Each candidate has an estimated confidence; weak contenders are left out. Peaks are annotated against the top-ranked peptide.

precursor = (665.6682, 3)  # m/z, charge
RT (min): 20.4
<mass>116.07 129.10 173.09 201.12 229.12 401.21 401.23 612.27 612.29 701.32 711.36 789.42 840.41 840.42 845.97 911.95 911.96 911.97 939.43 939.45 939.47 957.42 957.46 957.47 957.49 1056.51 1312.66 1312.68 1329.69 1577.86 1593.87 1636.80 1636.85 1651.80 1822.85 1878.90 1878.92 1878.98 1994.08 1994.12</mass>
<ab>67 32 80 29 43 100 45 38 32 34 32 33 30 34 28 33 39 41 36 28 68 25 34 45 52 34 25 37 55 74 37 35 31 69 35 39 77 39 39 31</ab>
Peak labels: {"y1": 116.07, "y2": 173.09, "y6": 701.32, "y9": 957.46, "y10": 1056.51, "b2": 229.12, "b7": 840.41, "b8": 939.45, "b15": 1636.80, "b16": 1822.85, "b16²⁺": 911.95, "y15-H2O": 1651.80, "y17-NH3": 1878.90, "a2": 201.12, "PDHYV internal": 612.29, "PDHYVV internal": 711.36}
Possible peptides: {"VEPDHYVVVGAQRDAWGP": "fairly confident"}
Modifications: none | Calculated monoisotopic mass: 1993.9646 Da | Mass error: +9.1 ppm | Intensity explained: 38% | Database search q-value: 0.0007 | Protein: Transferrin receptor protein 1 (TFRC, P02786) | Location: 397-414 | Organism: Homo sapiens | Residues whose order the peaks leave open: V1-E2, P3-V7, G10-Q12, R13-A15

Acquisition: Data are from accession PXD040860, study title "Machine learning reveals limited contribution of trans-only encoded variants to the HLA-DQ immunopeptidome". The biological material was derived from Homo sapiens. Recorded for this sample: run type: fraction series; strain: IHW09075; material: HLA-homozygous B lymphoblastoid cells; medium: RPMI with 15% fetal bovine serum and sodium pyruvate; extract: HLA-DQ-bound peptides (SPVL3 antibody affinity eluate); fraction: RP-HPLC fraction 21. Prep note: protease digestion skipped. Instrument used: TripleTOF 5600.